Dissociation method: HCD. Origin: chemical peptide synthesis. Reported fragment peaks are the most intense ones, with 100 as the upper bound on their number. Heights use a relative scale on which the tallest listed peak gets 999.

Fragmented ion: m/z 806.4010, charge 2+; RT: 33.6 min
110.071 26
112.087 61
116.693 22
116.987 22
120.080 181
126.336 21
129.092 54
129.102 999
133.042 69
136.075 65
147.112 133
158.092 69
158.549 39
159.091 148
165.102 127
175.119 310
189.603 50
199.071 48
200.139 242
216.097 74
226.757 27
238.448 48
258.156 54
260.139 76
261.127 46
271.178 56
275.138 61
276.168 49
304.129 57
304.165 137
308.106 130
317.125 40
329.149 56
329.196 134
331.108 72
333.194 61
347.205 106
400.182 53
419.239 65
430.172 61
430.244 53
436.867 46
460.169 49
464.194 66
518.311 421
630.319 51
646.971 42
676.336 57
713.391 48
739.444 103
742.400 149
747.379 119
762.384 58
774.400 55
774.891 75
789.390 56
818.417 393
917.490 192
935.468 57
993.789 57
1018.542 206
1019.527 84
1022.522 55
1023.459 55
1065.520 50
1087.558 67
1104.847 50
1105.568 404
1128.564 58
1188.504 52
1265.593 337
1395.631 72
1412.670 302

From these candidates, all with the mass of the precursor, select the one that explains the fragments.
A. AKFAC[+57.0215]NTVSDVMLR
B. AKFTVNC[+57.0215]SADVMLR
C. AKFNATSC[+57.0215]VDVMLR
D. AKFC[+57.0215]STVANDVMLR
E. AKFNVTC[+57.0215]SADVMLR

The peptide is AKFC[+57.0215]STVANDVMLR (D). In terms of matched b and y ions, the counts are 7 for A, 7 for B, 7 for C, 12 for D and 7 for E.

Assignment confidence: confident
Fragment ions:
imm. R-NH3	112.09
imm. F	120.08
imm. C(cam)	133.04
y1-NH3	158.09
y1	175.12
b2	200.14
y2-NH3	271.18
internal KF	276.17
internal FC[+57.0215]	308.11
b3-H2O	329.20
b3	347.21
internal VAND	400.18
y3	419.24
y4	518.31
y6	747.38
y7	818.42
y8	917.49
y9	1018.54
y10-H2O	1087.56
y10	1105.57
y11	1265.59
y12-NH3	1395.63
y12	1412.67